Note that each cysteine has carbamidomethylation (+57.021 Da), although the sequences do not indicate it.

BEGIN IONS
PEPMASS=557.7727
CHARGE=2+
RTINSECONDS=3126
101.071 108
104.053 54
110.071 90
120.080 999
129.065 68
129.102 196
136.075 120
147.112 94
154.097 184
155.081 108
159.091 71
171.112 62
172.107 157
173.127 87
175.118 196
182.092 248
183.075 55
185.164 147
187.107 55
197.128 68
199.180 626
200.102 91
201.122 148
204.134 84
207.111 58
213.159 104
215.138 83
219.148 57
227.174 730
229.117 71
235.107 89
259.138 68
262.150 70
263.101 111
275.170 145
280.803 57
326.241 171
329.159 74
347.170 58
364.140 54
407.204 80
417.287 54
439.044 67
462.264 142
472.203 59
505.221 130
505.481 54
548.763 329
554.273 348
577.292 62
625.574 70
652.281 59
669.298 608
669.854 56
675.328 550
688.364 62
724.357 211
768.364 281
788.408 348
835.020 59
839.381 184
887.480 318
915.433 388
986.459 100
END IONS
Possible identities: {"QAFVDFMTR": "confident"}
Mods: none
Mass error: +2.8 ppm
Explained intensity: 40%
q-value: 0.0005
Protein: Alpha-actinin-1-like (LOC116297027, A0A6P8HXB0)
Order taken from the database: Q1-A2, M7-T8
Ion assignments: 175.12 y1, 407.20 y3, 554.27 y4, 669.30 y5, 768.36 y6, 915.43 y7, 200.10 b2, 347.17 b3, 259.14 y2-NH3, 182.09 b2-H2O, 183.08 b2-NH3, 329.16 b3-H2O, 101.07 a1, 172.11 a2, 548.76 prec-H2O++, 235.11 internal DF-CO, 263.10 internal DF, 104.05 imm(M), 120.08 imm(F)

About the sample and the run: Sample species: Actinia fragacea. The sample: extract: SDT buffer protein extract, trypsin digest. Enzymatic digestion was performed using trypsin. Which instrument? Q Exactive HF.